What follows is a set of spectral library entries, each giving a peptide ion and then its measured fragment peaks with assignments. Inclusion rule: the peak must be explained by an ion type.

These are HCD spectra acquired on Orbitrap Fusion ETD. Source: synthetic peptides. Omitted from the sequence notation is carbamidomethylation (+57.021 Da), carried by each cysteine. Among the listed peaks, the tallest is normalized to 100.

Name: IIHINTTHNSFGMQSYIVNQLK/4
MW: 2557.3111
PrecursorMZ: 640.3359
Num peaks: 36
101.071 12 immonium Q
104.052 8 immonium M
110.071 11 immonium H
120.081 17 immonium F
129.102 9 y1-H2O
136.076 57 immonium Y
147.113 11 y1
198.087 4 NT-H2O internal
199.180 9 a2
216.098 3 NT internal
243.108 6 NQ internal
251.149 3 IH internal
260.196 8 y2
342.177 4 VNQ internal
364.232 14 b3
388.255 4 y3
455.258 7 IVNQ internal
477.321 6 b4
485.267 6 y4-NH3
502.298 25 y4
522.778 6 b9++
557.293 6 b10-H2O++
561.273 3 b15+++
566.301 16 b10++
601.366 65 y5
630.831 6 b11-H2O++
659.838 6 b12-NH3++
668.343 100 b12++
714.449 52 y6
733.864 13 b13++
734.365 13 b13++ isotope
797.889 17 b14++
832.403 32 b15-H2O++
841.411 16 b15++
877.523 16 y7
964.543 17 y8
Estimated probability: 0.99